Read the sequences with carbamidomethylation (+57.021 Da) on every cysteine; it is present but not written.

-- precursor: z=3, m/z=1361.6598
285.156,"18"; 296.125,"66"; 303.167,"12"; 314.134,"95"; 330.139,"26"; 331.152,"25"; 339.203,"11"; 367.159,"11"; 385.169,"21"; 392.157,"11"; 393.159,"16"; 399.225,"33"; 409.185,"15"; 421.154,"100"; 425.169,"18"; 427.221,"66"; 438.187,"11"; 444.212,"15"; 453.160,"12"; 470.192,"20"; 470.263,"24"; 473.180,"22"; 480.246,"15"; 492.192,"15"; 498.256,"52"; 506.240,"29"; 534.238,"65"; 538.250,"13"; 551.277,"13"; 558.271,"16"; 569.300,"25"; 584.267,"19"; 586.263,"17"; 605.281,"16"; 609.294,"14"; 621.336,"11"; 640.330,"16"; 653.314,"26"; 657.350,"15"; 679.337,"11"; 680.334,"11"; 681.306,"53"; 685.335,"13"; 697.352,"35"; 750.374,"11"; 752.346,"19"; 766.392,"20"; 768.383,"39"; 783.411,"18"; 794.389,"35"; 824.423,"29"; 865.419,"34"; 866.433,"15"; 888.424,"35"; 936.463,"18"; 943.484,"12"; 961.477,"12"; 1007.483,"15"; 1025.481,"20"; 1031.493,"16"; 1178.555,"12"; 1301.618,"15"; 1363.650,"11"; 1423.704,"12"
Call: AAQPSEIAPCYLFLASLQDSSYFTGQVLHPNGGM[+15.9949]IVNA - toss-up, 60%
Measured neutral mass: 4081.958 Da
Fragment ions: 285.156 = y3-18, 303.167 = y3, 399.225 = y4-17, 584.267 = b6, 679.337 = b7-18, 697.352 = b7, 750.374 = b8-18, 768.383 = b8, 824.423 = y9-64, 888.424 = y9, 1025.481 = b10, 1301.618 = b12

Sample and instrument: The sample was digested using trypsin. Precursor fragmentation: HCD.